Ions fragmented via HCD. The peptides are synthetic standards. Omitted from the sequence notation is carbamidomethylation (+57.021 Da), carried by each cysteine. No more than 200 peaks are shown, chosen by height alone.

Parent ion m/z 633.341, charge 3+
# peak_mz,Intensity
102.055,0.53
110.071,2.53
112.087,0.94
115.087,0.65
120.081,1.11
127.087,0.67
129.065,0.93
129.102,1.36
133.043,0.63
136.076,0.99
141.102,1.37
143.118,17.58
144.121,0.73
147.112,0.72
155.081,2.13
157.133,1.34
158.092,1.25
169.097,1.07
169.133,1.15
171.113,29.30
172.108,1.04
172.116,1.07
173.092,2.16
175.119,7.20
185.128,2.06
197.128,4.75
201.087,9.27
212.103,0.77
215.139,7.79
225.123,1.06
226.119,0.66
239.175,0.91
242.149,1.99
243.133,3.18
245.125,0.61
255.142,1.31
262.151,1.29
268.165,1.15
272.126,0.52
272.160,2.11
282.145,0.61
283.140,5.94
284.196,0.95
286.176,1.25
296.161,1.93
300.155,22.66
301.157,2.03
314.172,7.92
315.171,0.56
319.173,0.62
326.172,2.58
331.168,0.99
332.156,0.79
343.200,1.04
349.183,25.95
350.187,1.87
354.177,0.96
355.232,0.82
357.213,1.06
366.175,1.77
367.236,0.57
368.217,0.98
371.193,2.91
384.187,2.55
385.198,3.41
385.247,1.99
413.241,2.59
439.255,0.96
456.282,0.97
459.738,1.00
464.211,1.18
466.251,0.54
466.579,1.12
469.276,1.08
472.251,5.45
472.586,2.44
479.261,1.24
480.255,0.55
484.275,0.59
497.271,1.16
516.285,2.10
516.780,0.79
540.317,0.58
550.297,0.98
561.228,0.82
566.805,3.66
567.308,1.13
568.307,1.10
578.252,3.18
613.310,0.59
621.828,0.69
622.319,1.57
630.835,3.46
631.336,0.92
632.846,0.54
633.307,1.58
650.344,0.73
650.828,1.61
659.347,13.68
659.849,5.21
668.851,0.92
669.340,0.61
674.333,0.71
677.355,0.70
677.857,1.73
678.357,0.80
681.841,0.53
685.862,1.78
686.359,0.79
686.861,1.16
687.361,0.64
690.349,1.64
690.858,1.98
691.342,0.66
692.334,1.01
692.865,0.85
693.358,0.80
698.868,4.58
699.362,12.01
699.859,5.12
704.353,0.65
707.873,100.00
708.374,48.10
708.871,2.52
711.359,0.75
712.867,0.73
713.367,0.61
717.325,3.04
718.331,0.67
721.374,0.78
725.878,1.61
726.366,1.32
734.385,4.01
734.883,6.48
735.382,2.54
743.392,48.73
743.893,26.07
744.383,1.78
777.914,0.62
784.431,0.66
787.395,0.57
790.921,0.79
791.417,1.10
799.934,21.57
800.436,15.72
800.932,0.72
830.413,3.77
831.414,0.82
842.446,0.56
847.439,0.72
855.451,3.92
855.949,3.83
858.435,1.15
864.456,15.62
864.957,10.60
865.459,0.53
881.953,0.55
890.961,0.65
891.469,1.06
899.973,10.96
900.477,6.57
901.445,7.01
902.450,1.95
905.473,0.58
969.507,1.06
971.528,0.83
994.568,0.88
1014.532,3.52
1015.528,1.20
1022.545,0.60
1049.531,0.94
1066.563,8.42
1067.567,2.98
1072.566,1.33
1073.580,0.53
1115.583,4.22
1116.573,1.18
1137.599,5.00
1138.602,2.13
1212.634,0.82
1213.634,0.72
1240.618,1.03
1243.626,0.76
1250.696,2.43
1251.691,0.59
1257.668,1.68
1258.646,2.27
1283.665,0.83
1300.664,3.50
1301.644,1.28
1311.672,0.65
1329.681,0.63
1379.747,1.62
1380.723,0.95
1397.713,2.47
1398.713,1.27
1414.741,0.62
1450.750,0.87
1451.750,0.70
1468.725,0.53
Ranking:
1. VAEIAPGQTLALRNDSSR [99%]
PTMs: none | Matched intensity: 83% | Measured neutral mass: 1897.001 Da | Order taken from the database: L12-R13
Assignments: 175.119: y1; 262.151: y2; 349.183: y3; 464.211: y4; 578.252: y5; 847.439: y7; 459.738: y8^2; 516.285: y9^2; 566.805: y10^2; 630.835: y11^2; 659.347: y12^2; 1414.741: y13; 707.873: y13^2; 743.392: y14^2; 799.934: y15^2; 864.456: y16^2; 899.973: y17^2; 171.113: b2; 300.155: b3; 413.241: b4; 484.275: b5; 158.092: y1-17; 245.125: y2-17; 332.156: y3-17; 561.228: y5-17; 717.325: y6-17; 830.413: y7-17; 901.445: y8-17; 1014.532: y9-17; 1115.583: y10-17; 621.828: y11-18^2; 622.319: y11-17^2; 1300.664: y12-17; 650.344: y12-18^2; 650.828: y12-17^2; 1397.713: y13-17; 698.868: y13-18^2; 699.362: y13-17^2; 734.385: y14-18^2; 734.883: y14-17^2; 790.921: y15-18^2; 791.417: y15-17^2; 855.451: y16-18^2; 890.961: y17-18^2; 891.469: y17-17^2; 282.145: b3-18; 143.118: a2; 272.160: a3; 385.247: a4; 456.282: a5; 127.087: PG-28 internal; 141.102: AP-28 internal; 155.081: PG internal; 157.133: IA-28 internal; 169.097: AP internal; 173.092: AE-28 internal; 185.128: IA internal; 197.128: TL-18 internal; 201.087: AE internal; 215.139: TL internal; 225.123: EI-18 internal; 226.119: APG internal; 243.133: EI internal; 268.165: TLA-18 internal; 283.140: PGQ internal; 286.176: TLA internal; 296.161: AEI-18 internal; 314.172: AEI internal; 343.200: QTL internal; 354.177: APGQ internal; 384.187: PGQT internal; 497.271: PGQTL internal; 568.307: PGQTLA internal; 102.055: imm. E; 112.087: imm. R-17; 144.121: a2+i; 172.116: b2+i; 301.157: b3+i; 350.187: y3+i; 567.308: y10^2+i; 631.336: y11^2+i; 659.849: y12^2+i; 699.859: y13-17^2+i; 708.374: y13^2+i; 708.871: y13^2+2i; 718.331: y6-17+i; 735.382: y14-17^2+i; 743.893: y14^2+i; 800.436: y15^2+i; 800.932: y15^2+2i; 831.414: y7-17+i; 855.949: y16-18^2+i; 864.957: y16^2+i; 865.459: y16^2+2i; 900.477: y17^2+i; 902.450: y8-17+i; 1015.528: y9-17+i; 1398.713: y13-17+i